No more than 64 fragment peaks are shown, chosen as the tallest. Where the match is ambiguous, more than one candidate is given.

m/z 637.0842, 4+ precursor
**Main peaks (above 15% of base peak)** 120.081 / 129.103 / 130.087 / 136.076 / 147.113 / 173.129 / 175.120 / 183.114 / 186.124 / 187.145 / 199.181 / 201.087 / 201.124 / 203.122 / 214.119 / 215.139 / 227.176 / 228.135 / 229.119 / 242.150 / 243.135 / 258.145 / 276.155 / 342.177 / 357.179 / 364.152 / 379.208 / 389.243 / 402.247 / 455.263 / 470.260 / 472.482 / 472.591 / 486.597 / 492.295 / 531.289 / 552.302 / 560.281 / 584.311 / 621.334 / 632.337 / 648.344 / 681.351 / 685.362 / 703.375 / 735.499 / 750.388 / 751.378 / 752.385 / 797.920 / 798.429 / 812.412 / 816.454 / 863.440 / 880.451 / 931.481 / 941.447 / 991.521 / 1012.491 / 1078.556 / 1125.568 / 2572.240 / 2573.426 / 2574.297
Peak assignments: y1 +K 147.113, y2 +E 276.155, y3 +I 389.243, y4 +Y 552.302, y5 +E 681.351, y6 +A 752.385, y7 +Q 880.451, b3 +GAV 228.135, b4 +E 357.179, b5 +I 470.260, b12++ 648.344, b15++ +VEA 797.920, y1-H2O 129.103, y1-NH3 130.087, y2-H2O 258.145, int(AAQA) 342.177, int(AEY) 364.152, imm F 120.081, imm Y 136.076
Best match: GAVEIIFKGHENVEAAQAEYIEK
Confidence: high
Modifications: none
Chemical formula: C114H177N29O37
Calculated mass: 2544.2860 Da
Matched intensity: 39%
Bonds covered: 12 of 22
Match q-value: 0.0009
Species: Homo sapiens
Order not shown by the fragments: G1-V3, I6-N12, V13-A15

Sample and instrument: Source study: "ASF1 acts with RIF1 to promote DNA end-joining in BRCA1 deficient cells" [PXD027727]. The sample derives from Homo sapiens. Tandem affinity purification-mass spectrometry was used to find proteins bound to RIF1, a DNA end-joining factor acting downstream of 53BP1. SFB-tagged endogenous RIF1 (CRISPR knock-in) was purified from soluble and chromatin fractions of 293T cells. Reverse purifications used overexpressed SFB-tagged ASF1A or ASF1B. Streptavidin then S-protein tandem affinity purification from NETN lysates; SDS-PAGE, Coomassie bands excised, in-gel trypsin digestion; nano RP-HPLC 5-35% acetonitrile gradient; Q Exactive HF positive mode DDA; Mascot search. The sample: strain: HEK293T; material: cells; genotype: SFB tag knock-in at endogenous RIF1 N-terminus; treatment: bait: SFB-RIF1; extract: soluble fraction, tandem affinity purification. Proteolytic enzyme: trypsin. Spectra from Q Exactive HF, fragmentation method HCD.